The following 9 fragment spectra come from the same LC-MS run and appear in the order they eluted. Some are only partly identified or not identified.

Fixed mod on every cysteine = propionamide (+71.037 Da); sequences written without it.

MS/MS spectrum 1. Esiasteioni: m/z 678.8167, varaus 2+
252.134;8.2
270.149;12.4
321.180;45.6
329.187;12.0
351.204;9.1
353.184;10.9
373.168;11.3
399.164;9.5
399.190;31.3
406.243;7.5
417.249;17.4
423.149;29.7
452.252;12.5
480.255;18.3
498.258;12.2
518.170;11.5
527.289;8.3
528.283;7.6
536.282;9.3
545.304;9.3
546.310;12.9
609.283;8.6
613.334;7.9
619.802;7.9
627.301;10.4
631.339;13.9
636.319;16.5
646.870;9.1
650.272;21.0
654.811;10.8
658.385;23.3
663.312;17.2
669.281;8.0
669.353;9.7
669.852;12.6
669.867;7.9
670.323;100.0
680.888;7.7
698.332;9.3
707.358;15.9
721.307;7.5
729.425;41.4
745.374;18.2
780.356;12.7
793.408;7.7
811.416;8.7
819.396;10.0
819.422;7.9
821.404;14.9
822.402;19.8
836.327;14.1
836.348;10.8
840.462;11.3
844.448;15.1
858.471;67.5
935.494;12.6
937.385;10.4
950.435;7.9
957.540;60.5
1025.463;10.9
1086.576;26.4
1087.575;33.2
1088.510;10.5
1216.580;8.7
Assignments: 321.180 [y(3)], 423.149 [b(3)], 536.282 [y(10)^2], 636.319 [y(6)], 650.272 [b(5)], 707.358 [y(7)], 721.307 [b(6)], 821.404 [y(8)], 836.327 [b(7)], 937.385 [b(8)]
Plausible peptides:
1) (-18.01)-ECHLNADTVSSK (0.80)

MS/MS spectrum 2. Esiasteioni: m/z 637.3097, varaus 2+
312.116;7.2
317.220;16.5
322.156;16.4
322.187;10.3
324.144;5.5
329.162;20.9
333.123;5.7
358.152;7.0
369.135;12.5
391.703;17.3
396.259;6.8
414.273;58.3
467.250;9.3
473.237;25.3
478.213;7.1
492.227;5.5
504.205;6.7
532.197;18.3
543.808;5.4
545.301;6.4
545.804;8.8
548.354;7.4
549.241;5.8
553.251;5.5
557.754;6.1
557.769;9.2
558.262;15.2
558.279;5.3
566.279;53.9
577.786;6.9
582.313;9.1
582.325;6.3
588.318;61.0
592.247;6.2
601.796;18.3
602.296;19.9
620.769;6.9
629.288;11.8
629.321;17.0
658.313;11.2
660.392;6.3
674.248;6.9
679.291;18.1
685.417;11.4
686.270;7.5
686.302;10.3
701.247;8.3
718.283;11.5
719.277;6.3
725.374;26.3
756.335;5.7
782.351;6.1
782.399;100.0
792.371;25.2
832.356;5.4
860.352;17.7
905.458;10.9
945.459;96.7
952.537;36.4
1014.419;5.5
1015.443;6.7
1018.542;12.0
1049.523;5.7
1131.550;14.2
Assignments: 317.220 [y(3)], 329.162 [b(3)], 358.152 [int YGH], 369.135 [int GHC], 391.703 [y(7)^2], 396.259 [y(4)-H2O], 414.273 [y(4)], 473.237 [y(8)^2], 492.227 [b(4)], 532.197 [int YGHC], 549.241 [b(5)], 557.754 [y(9)-NH3^2], 566.279 [y(9)^2], 588.318 [y(5)], 601.796 [y(10)^2], 602.296 [y(10)^2+i], 658.313 [a(6)], 686.302 [b(6)], 725.374 [y(6)], 782.399 [y(7)], 832.356 [a(7)], 860.352 [b(7)], 945.459 [y(8)], 1014.419 [b(9)], 1131.550 [y(9)]
Plausible peptides:
1) AAWYGHCPGLK (0.99)
PTMs: only the fixed ones | Share of listed intensity explained: 63% | Source protein: Pyruvate dehydrogenase E1 component subunit beta, mitochondrial (PDHB, P11177) | Peptide ends: one end was not made by the enzyme | Stretches of unproven order: L10-K11

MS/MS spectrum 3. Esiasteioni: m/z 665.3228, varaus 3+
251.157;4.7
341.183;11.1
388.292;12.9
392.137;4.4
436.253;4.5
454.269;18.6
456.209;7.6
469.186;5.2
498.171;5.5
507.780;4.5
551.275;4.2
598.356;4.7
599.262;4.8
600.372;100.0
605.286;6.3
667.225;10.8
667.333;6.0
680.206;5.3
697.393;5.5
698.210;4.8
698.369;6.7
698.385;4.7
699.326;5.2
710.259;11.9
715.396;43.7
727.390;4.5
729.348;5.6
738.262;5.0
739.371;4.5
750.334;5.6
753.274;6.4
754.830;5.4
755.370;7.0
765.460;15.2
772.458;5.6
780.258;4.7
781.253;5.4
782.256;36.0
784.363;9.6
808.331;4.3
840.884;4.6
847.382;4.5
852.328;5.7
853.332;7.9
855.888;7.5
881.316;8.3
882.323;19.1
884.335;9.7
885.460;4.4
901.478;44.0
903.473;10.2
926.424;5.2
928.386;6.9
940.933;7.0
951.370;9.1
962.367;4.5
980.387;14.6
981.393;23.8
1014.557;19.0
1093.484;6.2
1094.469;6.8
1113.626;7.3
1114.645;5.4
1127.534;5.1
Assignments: 341.183 [int PDK], 388.292 [y(3)], 456.209 [int DPDK], 507.780 [y(8)^2], 600.372 [y(5)], 667.225 [b(7)], 697.393 [y(6)-H2O], 698.369 [y(6)-NH3], 715.396 [y(6)], 782.256 [b(8)], 847.382 [y(15)-NH3^2], 855.888 [y(15)^2], 881.316 [b(9)], 901.478 [y(7)], 940.933 [y(17)^2], 962.367 [b(10)-H2O], 980.387 [b(10)], 1014.557 [y(8)], 1093.484 [b(11)], 1113.626 [y(9)]
Plausible peptides:
1) IAVGSDADVVIWDPDKLK with an iron(III) ion in place of three protons (+52.911 Da) (unlocalised) (0.90)
Source protein: Dihydropyrimidinase-related protein 1 (CRMP1, Q14194)

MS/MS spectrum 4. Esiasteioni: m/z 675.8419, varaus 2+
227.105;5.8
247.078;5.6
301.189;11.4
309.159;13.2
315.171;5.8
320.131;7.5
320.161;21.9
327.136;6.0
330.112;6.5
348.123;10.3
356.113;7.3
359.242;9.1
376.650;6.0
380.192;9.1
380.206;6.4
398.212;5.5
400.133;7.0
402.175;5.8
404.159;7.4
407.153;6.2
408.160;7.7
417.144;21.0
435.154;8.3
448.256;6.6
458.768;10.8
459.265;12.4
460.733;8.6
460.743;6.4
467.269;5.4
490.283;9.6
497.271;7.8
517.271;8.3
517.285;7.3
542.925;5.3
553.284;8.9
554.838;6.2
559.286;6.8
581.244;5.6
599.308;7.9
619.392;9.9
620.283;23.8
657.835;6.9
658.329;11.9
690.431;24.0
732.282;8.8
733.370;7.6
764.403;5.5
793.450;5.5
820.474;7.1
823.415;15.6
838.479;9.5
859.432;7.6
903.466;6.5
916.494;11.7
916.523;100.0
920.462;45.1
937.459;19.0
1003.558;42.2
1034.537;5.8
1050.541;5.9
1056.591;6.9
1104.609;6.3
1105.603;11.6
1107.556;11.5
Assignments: 247.078 [b(2)], 320.131 [a(3)], 330.112 [b(3)-H2O], 348.123 [b(3)], 359.242 [y(3)], 417.144 [b(4)-H2O], 435.154 [b(4)], 458.768 [y(8)^2], 459.265 [y(8)^2+i], 619.392 [y(5)], 690.431 [y(6)], 732.282 [b(7)], 916.523 [y(8)], 1003.558 [y(9)], 1104.609 [y(10)]
Plausible peptides:
1) (+27.99)-MSTSPEAFLALR (0.55)
2) MS(+27.99)TSPEAFLALR (0.30)
The site of the modification is ambiguous.
Source protein: DNA-dependent protein kinase catalytic subunit (PRKDC, P78527)

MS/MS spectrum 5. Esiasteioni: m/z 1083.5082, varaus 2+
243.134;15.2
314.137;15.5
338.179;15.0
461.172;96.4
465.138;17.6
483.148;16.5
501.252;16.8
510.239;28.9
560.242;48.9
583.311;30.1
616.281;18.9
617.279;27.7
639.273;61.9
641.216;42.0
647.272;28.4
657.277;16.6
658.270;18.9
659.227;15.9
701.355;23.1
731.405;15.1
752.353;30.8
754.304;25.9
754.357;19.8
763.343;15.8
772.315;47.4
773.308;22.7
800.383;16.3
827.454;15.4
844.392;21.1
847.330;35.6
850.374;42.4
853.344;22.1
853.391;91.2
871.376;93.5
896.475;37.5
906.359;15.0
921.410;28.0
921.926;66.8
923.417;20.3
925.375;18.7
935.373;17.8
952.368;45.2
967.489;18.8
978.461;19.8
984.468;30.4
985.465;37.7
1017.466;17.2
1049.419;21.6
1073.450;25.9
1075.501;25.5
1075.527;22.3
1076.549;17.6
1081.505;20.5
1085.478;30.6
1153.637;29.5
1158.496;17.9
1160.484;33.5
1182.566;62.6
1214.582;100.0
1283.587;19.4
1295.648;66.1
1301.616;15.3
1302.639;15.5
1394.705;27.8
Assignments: 483.148 [b(6)-H2O], 510.239 [y(4)], 639.273 [y(5)], 641.216 [b(8)-H2O], 659.227 [b(8)], 752.353 [y(6)], 754.304 [b(9)-H2O], 772.315 [b(9)], 853.391 [y(7)], 871.376 [b(10)], 984.468 [b(11)], 985.465 [b(11)+i], 1081.505 [y(9)], 1182.566 [y(10)], 1295.648 [y(11)], 1394.705 [y(12)]
Plausible peptides:
1) GGS(-18.01)DSDASLVITDLTLEDYGR (0.10)
2) GGSDS(-18.01)DASLVITDLTLEDYGR (0.10)
3) GGSD(-18.01)SDASLVITDLTLEDYGR (0.10)
4) GGSDSD(-18.01)ASLVITDLTLEDYGR (0.10)
The site of the modification is ambiguous.

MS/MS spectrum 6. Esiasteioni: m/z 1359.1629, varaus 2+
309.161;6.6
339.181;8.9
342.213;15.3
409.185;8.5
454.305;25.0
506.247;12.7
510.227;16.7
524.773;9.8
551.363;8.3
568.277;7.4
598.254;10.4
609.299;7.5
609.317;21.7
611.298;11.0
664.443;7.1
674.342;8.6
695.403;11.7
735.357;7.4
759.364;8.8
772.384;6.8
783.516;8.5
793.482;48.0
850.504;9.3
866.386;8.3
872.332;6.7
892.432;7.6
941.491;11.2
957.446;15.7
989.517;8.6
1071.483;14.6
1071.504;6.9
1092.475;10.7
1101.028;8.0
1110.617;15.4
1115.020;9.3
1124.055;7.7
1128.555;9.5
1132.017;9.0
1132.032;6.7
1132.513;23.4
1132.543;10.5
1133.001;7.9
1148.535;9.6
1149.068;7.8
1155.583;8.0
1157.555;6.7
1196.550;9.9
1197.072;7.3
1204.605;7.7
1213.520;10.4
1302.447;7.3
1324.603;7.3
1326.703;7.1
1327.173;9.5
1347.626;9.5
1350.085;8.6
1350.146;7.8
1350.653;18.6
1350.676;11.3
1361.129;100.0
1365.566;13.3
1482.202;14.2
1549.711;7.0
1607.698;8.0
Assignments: nothing assigned
Plausible peptides: no confident match

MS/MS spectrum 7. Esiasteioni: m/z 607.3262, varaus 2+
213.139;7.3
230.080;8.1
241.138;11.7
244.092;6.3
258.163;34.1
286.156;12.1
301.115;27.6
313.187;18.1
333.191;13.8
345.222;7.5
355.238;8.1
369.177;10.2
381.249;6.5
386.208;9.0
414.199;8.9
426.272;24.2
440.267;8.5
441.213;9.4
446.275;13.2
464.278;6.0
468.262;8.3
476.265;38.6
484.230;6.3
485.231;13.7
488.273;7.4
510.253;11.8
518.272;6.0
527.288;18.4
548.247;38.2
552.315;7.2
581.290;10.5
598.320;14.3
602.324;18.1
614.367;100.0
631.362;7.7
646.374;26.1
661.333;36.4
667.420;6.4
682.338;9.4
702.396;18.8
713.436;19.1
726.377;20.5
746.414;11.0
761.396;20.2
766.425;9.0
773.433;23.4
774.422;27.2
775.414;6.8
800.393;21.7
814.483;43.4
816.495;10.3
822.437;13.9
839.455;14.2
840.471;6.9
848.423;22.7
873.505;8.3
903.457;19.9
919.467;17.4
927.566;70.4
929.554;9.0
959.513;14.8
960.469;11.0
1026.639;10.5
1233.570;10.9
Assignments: 230.080 [b(2)], 244.092 [y(2)-H2O], 301.115 [b(3)], 414.199 [b(4)], 488.273 [y(4)], 510.253 [b(5)-NH3], 527.288 [b(5)], 581.290 [b(6)-NH3], 598.320 [b(6)], 726.377 [b(7)], 822.437 [b(8)-NH3], 839.455 [b(8)]
Plausible peptides:
1) DNALLAQLIQD (0.90)
PTMs: none | Share of listed intensity explained: 15% | Source protein: Syntaxin-binding protein 1 (STXBP1, P61764) | Peptide ends: one end was not made by the enzyme | Stretches of unproven order: D1-N2, I9-D11

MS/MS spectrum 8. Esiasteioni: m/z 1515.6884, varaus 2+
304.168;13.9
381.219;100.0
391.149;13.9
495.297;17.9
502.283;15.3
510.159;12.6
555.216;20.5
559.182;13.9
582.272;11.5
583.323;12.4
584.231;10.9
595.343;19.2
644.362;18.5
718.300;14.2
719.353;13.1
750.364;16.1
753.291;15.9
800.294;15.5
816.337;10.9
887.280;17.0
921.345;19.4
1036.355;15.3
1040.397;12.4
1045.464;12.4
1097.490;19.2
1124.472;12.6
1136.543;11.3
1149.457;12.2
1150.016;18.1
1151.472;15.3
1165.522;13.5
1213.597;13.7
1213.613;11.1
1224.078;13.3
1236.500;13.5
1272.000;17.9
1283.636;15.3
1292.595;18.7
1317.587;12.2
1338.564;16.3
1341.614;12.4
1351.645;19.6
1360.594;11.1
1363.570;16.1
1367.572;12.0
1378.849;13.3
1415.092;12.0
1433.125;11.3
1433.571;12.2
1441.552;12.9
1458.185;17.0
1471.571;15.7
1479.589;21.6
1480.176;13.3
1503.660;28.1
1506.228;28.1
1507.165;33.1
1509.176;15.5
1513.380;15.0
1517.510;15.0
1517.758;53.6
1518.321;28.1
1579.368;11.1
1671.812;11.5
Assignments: 381.219 [y(3)], 584.231 [b(5)], 595.343 [y(5)], 719.353 [y(13)-NH3^2], 921.345 [b(7)], 1036.355 [b(8)], 1149.457 [b(9)], 1213.597 [y(11)], 1224.078 [y(21)^2], 1236.500 [b(10)], 1479.589 [b(12)], 1507.165 [precursor-NH3^2]
Plausible peptides:
1) GSEYFCYDLSQN(+0.98)PIQSSSDEITLSFK (0.40)
2) GSEYFCYDLSQNPIQSSSDEITLSFK picked at isotope +1 (0.10)
3) GSEYFCYDLSQ(+0.98)NPIQSSSDEITLSFK (0.05)

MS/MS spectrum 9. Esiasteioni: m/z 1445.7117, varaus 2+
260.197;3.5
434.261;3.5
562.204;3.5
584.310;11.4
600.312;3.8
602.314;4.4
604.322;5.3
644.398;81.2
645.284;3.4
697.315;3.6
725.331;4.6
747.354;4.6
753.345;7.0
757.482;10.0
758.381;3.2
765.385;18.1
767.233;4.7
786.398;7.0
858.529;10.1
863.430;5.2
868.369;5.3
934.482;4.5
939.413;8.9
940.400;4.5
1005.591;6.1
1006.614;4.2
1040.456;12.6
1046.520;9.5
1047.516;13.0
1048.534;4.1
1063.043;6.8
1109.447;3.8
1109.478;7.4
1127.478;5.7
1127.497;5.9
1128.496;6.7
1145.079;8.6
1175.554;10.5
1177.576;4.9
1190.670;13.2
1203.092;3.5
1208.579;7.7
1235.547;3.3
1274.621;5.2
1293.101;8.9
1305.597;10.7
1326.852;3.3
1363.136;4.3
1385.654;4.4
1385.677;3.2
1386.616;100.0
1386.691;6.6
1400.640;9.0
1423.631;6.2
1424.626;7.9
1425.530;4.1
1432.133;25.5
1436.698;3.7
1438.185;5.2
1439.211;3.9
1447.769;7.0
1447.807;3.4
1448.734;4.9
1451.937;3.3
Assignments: 260.197 [y(2)], 434.261 [y(4)], 644.398 [y(6)], 753.345 [b(6)], 757.482 [y(7)], 858.529 [y(8)], 868.369 [b(7)], 939.413 [b(8)], 1005.591 [y(9)], 1040.456 [b(9)], 1109.478 [b(10)-H2O], 1127.497 [b(10)], 1128.496 [b(10)+i], 1190.670 [y(11)], 1208.579 [y(22)^2], 1436.698 [precursor-H2O^2]
Plausible peptides:
1) FVVEDYDATSPN(+0.98)DFVGQFTLPLSSLK (0.65)
2) FVVEDYDATSPNDFVGQFTLPLSSLK picked at isotope +1 (0.25)
Deamidation and a 13C precursor both add about 1 Da.
Source protein: 1-phosphatidylinositol 4,5-bisphosphate phosphodiesterase delta-3 (PLCD3, Q8N3E9)

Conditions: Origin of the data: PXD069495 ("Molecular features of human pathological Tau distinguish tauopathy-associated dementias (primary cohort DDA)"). In terms of species, the sample is from Homo sapiens. Sample details: material: cerebral cortex; clinical group: chronic traumatic encephalopathy; extract: sarkosyl-insoluble fraction. Digested with trypsin. MS used: timsTOF Pro.